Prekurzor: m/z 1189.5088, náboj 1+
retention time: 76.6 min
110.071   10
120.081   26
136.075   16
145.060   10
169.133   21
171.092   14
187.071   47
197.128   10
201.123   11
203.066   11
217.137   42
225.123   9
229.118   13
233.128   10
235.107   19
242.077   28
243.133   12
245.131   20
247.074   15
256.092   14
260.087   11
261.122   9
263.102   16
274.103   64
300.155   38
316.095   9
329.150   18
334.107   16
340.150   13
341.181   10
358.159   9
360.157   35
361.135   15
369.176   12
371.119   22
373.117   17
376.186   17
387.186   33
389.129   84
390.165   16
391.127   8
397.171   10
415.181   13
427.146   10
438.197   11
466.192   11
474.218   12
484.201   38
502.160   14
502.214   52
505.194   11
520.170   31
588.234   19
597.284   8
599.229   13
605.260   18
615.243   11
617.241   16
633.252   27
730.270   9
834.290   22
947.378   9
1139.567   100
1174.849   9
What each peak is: immonium F at 120.081; immonium Y at 136.075; a2 at 217.137; b2 at 245.131; y2 at 329.150; b3 at 360.157; a6 at 605.260; b6-H2O at 615.243; b6 at 633.252
Top hit: IMDSGELDFY
Certainty: 90%
Next best: none
Modified residues: none; Formula: C53H76N10O19S; Error: +0.5 ppm; Matched intensity: 16%; Backbone bonds with an ion: 4 of 9; Neutral mass: 1188.502 Da

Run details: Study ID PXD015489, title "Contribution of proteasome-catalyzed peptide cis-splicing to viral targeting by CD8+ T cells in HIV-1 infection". The biological material was derived from Homo sapiens. Sample details: strain: C8166; material: T cell line cells; treatment: uninfected; extract: HLA class I-bound peptides (W6/32 immunoprecipitation). No protease was used to prepare these peptides. Measured on Orbitrap Fusion Lumos.